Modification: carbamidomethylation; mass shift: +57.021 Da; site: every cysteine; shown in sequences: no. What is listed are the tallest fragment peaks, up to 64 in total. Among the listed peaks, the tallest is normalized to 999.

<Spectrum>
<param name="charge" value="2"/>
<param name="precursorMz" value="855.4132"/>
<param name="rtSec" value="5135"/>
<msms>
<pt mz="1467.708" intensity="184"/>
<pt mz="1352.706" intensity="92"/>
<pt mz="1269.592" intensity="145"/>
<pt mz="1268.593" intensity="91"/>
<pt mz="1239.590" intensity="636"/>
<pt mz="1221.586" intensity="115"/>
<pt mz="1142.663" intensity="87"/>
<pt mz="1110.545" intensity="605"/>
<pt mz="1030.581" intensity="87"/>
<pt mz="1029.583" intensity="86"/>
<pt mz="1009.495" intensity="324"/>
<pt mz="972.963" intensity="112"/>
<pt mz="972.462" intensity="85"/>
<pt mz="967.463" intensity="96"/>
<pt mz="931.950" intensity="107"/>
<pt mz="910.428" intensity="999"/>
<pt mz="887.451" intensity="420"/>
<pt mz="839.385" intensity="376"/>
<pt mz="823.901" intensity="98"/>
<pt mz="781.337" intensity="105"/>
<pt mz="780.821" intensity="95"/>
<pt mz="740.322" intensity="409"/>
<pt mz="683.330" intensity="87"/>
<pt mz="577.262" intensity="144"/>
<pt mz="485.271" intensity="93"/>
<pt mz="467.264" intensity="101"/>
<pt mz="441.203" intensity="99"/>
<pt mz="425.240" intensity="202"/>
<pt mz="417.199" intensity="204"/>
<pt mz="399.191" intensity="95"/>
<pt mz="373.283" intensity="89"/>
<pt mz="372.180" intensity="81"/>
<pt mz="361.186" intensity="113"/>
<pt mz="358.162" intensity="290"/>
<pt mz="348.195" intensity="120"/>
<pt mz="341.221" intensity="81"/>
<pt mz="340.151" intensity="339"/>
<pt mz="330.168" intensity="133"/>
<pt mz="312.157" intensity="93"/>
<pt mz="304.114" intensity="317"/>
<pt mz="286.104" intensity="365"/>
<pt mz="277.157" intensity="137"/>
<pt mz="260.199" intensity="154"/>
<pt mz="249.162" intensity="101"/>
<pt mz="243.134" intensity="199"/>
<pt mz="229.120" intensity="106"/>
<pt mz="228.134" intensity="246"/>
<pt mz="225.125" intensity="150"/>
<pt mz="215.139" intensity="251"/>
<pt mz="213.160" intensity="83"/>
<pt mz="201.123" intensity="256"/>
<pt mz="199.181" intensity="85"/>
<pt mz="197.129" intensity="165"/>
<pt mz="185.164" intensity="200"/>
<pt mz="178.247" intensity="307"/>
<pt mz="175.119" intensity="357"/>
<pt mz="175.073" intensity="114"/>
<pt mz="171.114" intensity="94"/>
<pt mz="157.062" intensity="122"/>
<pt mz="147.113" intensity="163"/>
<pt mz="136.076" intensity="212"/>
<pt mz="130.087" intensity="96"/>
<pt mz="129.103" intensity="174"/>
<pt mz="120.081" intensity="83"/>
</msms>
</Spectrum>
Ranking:
* ELDIETVAVYSEADR - 0.99
Molecular formula: C73H116N18O29
Error: -2.2 ppm
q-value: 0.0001
Precursor neutral mass: 1708.812 Da
Residues whose order the peaks leave open: E1-L2, S11-E12, A13-D14
Explained peaks: Y immonium = 136.08, VA internal = 171.11, y1 = 175.12, TV internal = 201.12, a2 = 215.14, b2-H2O = 225.13, LD internal = 229.12, b2 = 243.13, a3 = 330.17, b3-H2O = 340.15, b3 = 358.16, y3 = 361.19, y5 = 577.26, b6-H2O = 683.33, y6 = 740.32, y7 = 839.39, y8 = 910.43, y9 = 1009.50, y10 = 1110.55, y11-H2O = 1221.59, y11 = 1239.59, y13 = 1467.71

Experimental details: Organism of origin: Moorella thermoacetica ATCC 39073. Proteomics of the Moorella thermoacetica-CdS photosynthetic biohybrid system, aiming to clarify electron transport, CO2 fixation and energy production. The sample: strain: ATCC 39073. Proteins were cut into peptides with trypsin. Instrument: Orbitrap Fusion Lumos (fragmentation by HCD).